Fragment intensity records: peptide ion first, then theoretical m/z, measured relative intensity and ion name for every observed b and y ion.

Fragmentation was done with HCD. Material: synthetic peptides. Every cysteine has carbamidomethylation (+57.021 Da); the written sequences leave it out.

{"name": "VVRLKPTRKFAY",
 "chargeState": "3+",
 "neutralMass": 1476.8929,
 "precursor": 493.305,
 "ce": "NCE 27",
 "mzs": [182.081, 199.144, 253.118, 298.716, 347.242, 355.245, 441.745, 468.329, 475.817, 505.793, 528.282, 539.864, 562.335, 596.424, 613.398, 640.385, 648.917, 689.919, 785.430, 882.483],
 "intensities": [510, 29, 115, 68, 52, 40, 310, 34, 62, 14, 16, 143, 18, 216, 253, 125, 999, 74, 41, 151],
 "label": ["y1", "b2", "y2", "b5^2", "b6^2", "b3", "y7^2", "b4", "b8^2", "y8^2", "y4", "b9^2", "y9^2", "b5", "b10^2", "y10^2", "b11^2", "y11^2", "y6", "y7"]}

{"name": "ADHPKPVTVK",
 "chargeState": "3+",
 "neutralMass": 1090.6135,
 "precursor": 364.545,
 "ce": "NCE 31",
 "mzs": [147.113, 187.071, 246.181, 272.179, 323.669, 324.130, 347.229, 384.753, 446.297, 510.795, 543.350, 549.278, 671.445, 768.498],
 "intensities": [999, 141, 348, 322, 89, 544, 599, 106, 235, 39, 790, 70, 81, 192],
 "label": ["y1", "b2", "y2", "y5^2", "b6^2", "b3", "y3", "y7^2", "y4", "y9^2", "y5", "b5", "y6", "y7"]}

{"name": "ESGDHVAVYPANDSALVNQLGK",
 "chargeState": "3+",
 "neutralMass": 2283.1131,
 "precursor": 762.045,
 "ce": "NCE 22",
 "mzs": [147.113, 204.134, 317.218, 386.240, 445.277, 465.274, 479.717, 528.243, 559.320, 563.762, 579.809, 620.783, 658.388, 663.854, 678.297, 721.813, 757.331, 771.472, 813.873, 842.509, 863.408, 929.541, 958.427, 984.458, 1041.000, 1044.568, 1126.516, 1158.611, 1229.648, 1240.559, 1326.701],
 "intensities": [40, 183, 69, 38, 54, 25, 31, 66, 370, 42, 48, 86, 540, 824, 150, 191, 411, 495, 227, 247, 141, 198, 999, 68, 52, 111, 90, 74, 29, 29, 41],
 "label": ["y1", "y2", "y3", "y7^2", "y4", "y9^2", "b9^2", "b10^2", "y5", "b11^2", "y11^2", "b12^2", "y6", "y13^2", "b13^2", "b14^2", "b15^2", "y7", "b16^2", "y8", "b17^2", "y9", "b9", "b19^2", "b20^2", "y10", "b11", "y11", "y12", "b12", "y13"]}

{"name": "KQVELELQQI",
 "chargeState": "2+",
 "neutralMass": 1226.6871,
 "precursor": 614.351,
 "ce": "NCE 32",
 "mzs": [132.102, 257.161, 260.160, 299.682, 356.229, 364.203, 388.219, 420.745, 484.774, 485.272, 501.303, 548.803, 598.356, 630.346, 727.398, 840.483, 968.541, 1096.600],
 "intensities": [133, 65, 307, 10, 172, 52, 52, 60, 18, 205, 19, 55, 339, 8, 999, 582, 383, 75],
 "label": ["y1", "b2", "y2", "b5^2", "b3", "b6^2", "y3", "b7^2", "b8^2", "b4", "y4", "b9^2", "b5", "y5", "b6", "b7", "b8", "b9"]}

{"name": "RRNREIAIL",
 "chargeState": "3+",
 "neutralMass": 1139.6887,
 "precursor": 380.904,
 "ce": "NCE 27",
 "mzs": [132.102, 157.108, 245.186, 292.180, 356.702, 413.244, 427.252, 448.762, 505.304],
 "intensities": [312, 13, 44, 94, 40, 110, 27, 999, 392],
 "label": ["y1", "b2^2", "y2", "b4^2", "b5^2", "b6^2", "b3", "b7^2", "b8^2"]}

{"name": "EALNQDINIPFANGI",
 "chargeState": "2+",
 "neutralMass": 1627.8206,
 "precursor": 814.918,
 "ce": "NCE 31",
 "mzs": [189.123, 201.087, 303.166, 428.214, 618.325, 671.299, 731.409, 784.384, 898.427, 1011.511],
 "intensities": [94, 81, 46, 999, 764, 73, 53, 58, 136, 138],
 "label": ["y2", "b2", "y3", "b4", "y6", "b6", "y7", "b7", "b8", "b9"]}

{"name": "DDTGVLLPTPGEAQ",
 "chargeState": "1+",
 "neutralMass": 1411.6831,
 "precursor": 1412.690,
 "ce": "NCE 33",
 "mzs": [147.076, 218.114, 332.109, 347.156, 389.130, 404.178, 488.199, 501.230, 601.283, 602.278, 699.331, 714.367, 811.420, 812.415, 912.467, 925.499],
 "intensities": [8, 7, 21, 6, 71, 7, 220, 999, 262, 61, 373, 75, 9, 119, 13, 6],
 "label": ["y1", "y2", "b3", "y3", "b4", "y4", "b5", "y5", "b6", "y6", "y7", "b7", "b8", "y8", "b9", "y9"]}

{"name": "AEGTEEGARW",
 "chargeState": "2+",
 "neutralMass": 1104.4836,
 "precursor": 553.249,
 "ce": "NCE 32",
 "mzs": [201.087, 205.097, 258.108, 359.156, 361.198, 424.698, 432.235, 488.199, 489.257, 517.731, 617.241, 618.299, 747.342, 848.390, 901.401, 905.411, 1034.454],
 "intensities": [343, 35, 83, 36, 54, 8, 58, 12, 448, 6, 4, 418, 395, 155, 25, 999, 33],
 "label": ["b2", "y1", "b3", "b4", "y2", "y7^2", "y3", "b5", "y4", "y9^2", "b6", "y5", "y6", "y7", "b9", "y8", "y9"]}

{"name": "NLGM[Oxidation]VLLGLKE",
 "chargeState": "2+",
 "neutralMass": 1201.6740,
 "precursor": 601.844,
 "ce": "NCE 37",
 "mzs": [148.060, 228.134, 276.155, 285.156, 389.239, 432.191, 446.261, 531.260, 559.345, 644.344, 672.429, 771.497, 814.449, 918.533, 975.554],
 "intensities": [63, 700, 999, 293, 171, 168, 694, 46, 594, 25, 458, 274, 14, 63, 455],
 "label": ["y1", "b2", "y2", "b3", "y3", "b4", "y4", "b5", "y5", "b6", "y6", "y7", "b8", "y8", "y9"]}

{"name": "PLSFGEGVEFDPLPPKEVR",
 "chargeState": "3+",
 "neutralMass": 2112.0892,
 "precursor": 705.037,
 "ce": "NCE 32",
 "mzs": [175.119, 211.144, 274.187, 298.176, 314.692, 363.219, 403.230, 445.245, 468.287, 502.266, 525.801, 599.335, 628.378, 631.309, 663.856, 688.330, 713.390, 725.430, 741.901, 787.398, 806.422, 834.933, 838.515, 908.467, 916.441, 935.567, 951.983, 1008.525, 1050.594, 1178.536, 1197.663, 1326.705, 1482.795],
 "intensities": [94, 296, 139, 147, 84, 709, 20, 45, 118, 15, 43, 43, 243, 61, 45, 81, 28, 999, 75, 121, 22, 96, 49, 45, 101, 504, 137, 43, 77, 216, 60, 61, 21],
 "label": ["y1", "b2", "y2", "b3", "y5^2", "y6^2", "y3", "b4", "y8^2", "b5", "y9^2", "y10^2", "y5", "b6", "y11^2", "b7", "y12^2", "y6", "y13^2", "b8", "y14^2", "y15^2", "y7", "y16^2", "b9", "y8", "y17^2", "y18^2", "y9", "b11", "y10", "y11", "y13"]}

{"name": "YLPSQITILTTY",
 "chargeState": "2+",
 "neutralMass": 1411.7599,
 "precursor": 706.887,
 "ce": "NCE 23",
 "mzs": [182.081, 277.155, 283.129, 374.207, 384.177, 461.239, 497.261, 589.298, 610.345, 702.382, 711.392, 803.430, 824.476, 916.514, 952.535, 1029.598, 1130.646, 1136.620, 1231.693],
 "intensities": [373, 507, 999, 10, 433, 119, 412, 122, 121, 466, 328, 173, 75, 421, 11, 332, 224, 154, 49],
 "label": ["y1", "b2", "y2", "b3", "y3", "b4", "y4", "b5", "y5", "b6", "y6", "b7", "y7", "b8", "y8", "b9", "b10", "y10", "b11"]}